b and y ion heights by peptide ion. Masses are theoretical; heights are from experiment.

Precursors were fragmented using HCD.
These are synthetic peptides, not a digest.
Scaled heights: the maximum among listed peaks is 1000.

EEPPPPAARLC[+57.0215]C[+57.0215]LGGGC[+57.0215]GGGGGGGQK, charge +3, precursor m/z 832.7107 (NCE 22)
[
147.113 (int. 34) [y1]
195.111 (int. 130) [y4 2+]
259.092 (int. 750) [b2]
356.145 (int. 176) [b3]
453.198 (int. 131) [b4]
474.701 (int. 41) [y12 2+]
503.212 (int. 37) [y13 2+]
559.754 (int. 38) [y14 2+]
560.279 (int. 55) [y7]
617.300 (int. 92) [y8]
639.769 (int. 43) [y15 2+]
674.322 (int. 191) [y9]
834.352 (int. 70) [y10]
854.377 (int. 58) [y18 2+]
889.896 (int. 97) [y19 2+]
891.374 (int. 74) [y11]
948.395 (int. 49) [y12]
973.941 (int. 386) [y21 2+]
1005.417 (int. 200) [y13]
1022.467 (int. 808) [y22 2+]
1070.994 (int. 1000) [y23 2+]
1119.520 (int. 742) [y24 2+]
]

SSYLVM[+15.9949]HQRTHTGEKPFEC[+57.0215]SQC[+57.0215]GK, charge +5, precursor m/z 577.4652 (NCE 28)
[
147.113 (int. 93) [y1]
175.071 (int. 1000) [b2]
204.134 (int. 106) [y2]
338.135 (int. 184) [b3]
556.729 (int. 111) [y9 2+]
579.255 (int. 199) [y5]
641.293 (int. 172) [y16 3+]
683.979 (int. 144) [y17 3+]
697.323 (int. 125) [b6]
729.665 (int. 227) [y18 3+]
739.286 (int. 234) [y6]
764.332 (int. 178) [y13 2+]
778.677 (int. 348) [y19 3+]
811.700 (int. 448) [y20 3+]
849.395 (int. 128) [y21 3+]
868.329 (int. 164) [y7]
]

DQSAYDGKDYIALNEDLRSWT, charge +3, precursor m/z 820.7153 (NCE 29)
[
120.066 (int. 201) [y1]
244.093 (int. 794) [b2]
331.125 (int. 230) [b3]
549.278 (int. 133) [y4]
565.225 (int. 122) [b5]
567.283 (int. 155) [y9 2+]
662.362 (int. 549) [y5]
777.389 (int. 405) [y6]
906.432 (int. 374) [y7]
948.460 (int. 217) [y16 2+]
1020.474 (int. 1000) [y8]
1029.992 (int. 246) [y17 2+]
1109.027 (int. 516) [y19 2+]
1133.559 (int. 402) [y9]
1143.459 (int. 275) [b10]
1204.596 (int. 482) [y10]
1327.580 (int. 130) [b12]
]

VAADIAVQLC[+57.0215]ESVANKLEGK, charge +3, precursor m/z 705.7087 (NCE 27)
[
147.113 (int. 17) [y1]
171.113 (int. 703) [b2]
204.134 (int. 110) [y2]
242.150 (int. 146) [b3]
333.177 (int. 44) [y3]
357.177 (int. 266) [b4]
380.222 (int. 6) [y7 2+]
429.756 (int. 6) [y8 2+]
446.261 (int. 39) [y4]
470.261 (int. 164) [b5]
473.272 (int. 10) [y9 2+]
537.793 (int. 9) [y10 2+]
541.298 (int. 102) [b6]
574.356 (int. 18) [y5]
617.808 (int. 48) [y11 2+]
640.366 (int. 38) [b7]
674.350 (int. 76) [y12 2+]
688.399 (int. 36) [y6]
738.380 (int. 224) [y13 2+]
759.436 (int. 70) [y7]
768.425 (int. 13) [b8]
787.914 (int. 433) [y14 2+]
823.433 (int. 889) [y15 2+]
879.975 (int. 281) [y16 2+]
937.488 (int. 415) [y17 2+]
945.536 (int. 56) [y9]
973.007 (int. 1000) [y18 2+]
1008.525 (int. 383) [y19 2+]
1074.579 (int. 34) [y10]
1234.610 (int. 74) [y11]
1347.694 (int. 50) [y12]
1475.752 (int. 32) [y13]
]

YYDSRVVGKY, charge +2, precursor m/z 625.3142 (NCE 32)
[
182.081 (int. 382) [y1]
310.176 (int. 174) [y2]
327.134 (int. 134) [b2]
367.198 (int. 198) [y3]
404.737 (int. 71) [y7 2+]
442.161 (int. 62) [b3]
462.251 (int. 108) [y8 2+]
466.266 (int. 36) [y4]
534.777 (int. 70) [b9 2+]
543.783 (int. 401) [y9 2+]
685.294 (int. 201) [b5]
721.436 (int. 43) [y6]
784.362 (int. 228) [b6]
808.468 (int. 393) [y7]
883.431 (int. 501) [b7]
923.495 (int. 1000) [y8]
940.452 (int. 414) [b8]
1068.547 (int. 199) [b9]
1086.558 (int. 383) [y9]
]

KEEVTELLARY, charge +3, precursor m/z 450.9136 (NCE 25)
[
182.081 (int. 49) [y1]
205.113 (int. 5) [y3 2+]
258.145 (int. 21) [b2]
261.655 (int. 185) [y4 2+]
294.155 (int. 38) [b5 2+]
318.197 (int. 133) [y5 2+]
338.182 (int. 70) [y2]
358.677 (int. 25) [b6 2+]
387.187 (int. 37) [b3]
409.219 (int. 883) [y3]
415.219 (int. 42) [b7 2+]
433.243 (int. 15) [y7 2+]
471.761 (int. 10) [b8 2+]
486.256 (int. 171) [b4]
522.303 (int. 1000) [y4]
585.330 (int. 51) [b10 2+]
587.304 (int. 117) [b5]
635.388 (int. 332) [y5]
716.346 (int. 714) [b6]
764.430 (int. 80) [y6]
829.430 (int. 319) [b7]
942.514 (int. 8) [b8]
]

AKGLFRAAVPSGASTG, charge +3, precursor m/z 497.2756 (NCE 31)
[
177.087 (int. 621) [y2]
200.139 (int. 277) [b2]
264.119 (int. 114) [y3]
370.245 (int. 68) [b4]
408.248 (int. 45) [b8 2+]
457.782 (int. 408) [b9 2+]
506.309 (int. 127) [b10 2+]
549.825 (int. 260) [b11 2+]
578.335 (int. 1000) [b12 2+]
613.854 (int. 912) [b13 2+]
617.333 (int. 44) [y13 2+]
657.370 (int. 369) [b14 2+]
815.489 (int. 87) [b8]
914.557 (int. 727) [b9]
1155.663 (int. 56) [b12]
]

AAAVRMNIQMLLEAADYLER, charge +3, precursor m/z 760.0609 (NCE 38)
[
143.081 (int. 190) [b2]
175.119 (int. 690) [y1]
214.119 (int. 87) [b3]
304.162 (int. 188) [y2]
357.689 (int. 83) [b7 2+]
414.231 (int. 83) [b8 2+]
417.246 (int. 143) [y3]
478.261 (int. 617) [b9 2+]
543.781 (int. 311) [b10 2+]
580.309 (int. 1000) [y4]
695.336 (int. 396) [y5]
714.372 (int. 419) [b7]
766.373 (int. 545) [y6]
827.456 (int. 423) [b8]
837.410 (int. 998) [y7]
955.514 (int. 933) [b9]
966.453 (int. 969) [y8]
1079.537 (int. 677) [y9]
1086.555 (int. 644) [b10]
1192.621 (int. 179) [y10]
1199.639 (int. 270) [b11]
1323.661 (int. 128) [y11]
]

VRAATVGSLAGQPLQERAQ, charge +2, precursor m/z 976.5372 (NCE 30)
[
147.076 (int. 96) [y1]
256.177 (int. 180) [b2]
327.214 (int. 77) [b3]
374.215 (int. 484) [y3]
499.299 (int. 106) [b5]
503.257 (int. 95) [y4]
598.367 (int. 169) [b6]
742.421 (int. 72) [b8]
841.453 (int. 582) [y7]
855.505 (int. 160) [b9]
867.984 (int. 1000) [b17 2+]
903.503 (int. 812) [b18 2+]
926.542 (int. 202) [b10]
969.511 (int. 141) [y8]
983.563 (int. 161) [b11]
1026.533 (int. 372) [y9]
1097.570 (int. 253) [y10]
1111.622 (int. 767) [b12]
1210.654 (int. 148) [y11]
1297.686 (int. 169) [y12]
1321.759 (int. 179) [b14]
1354.707 (int. 418) [y13]
1449.817 (int. 108) [b15]
1453.776 (int. 116) [y14]
1578.860 (int. 206) [b16]
1696.898 (int. 206) [y17]
]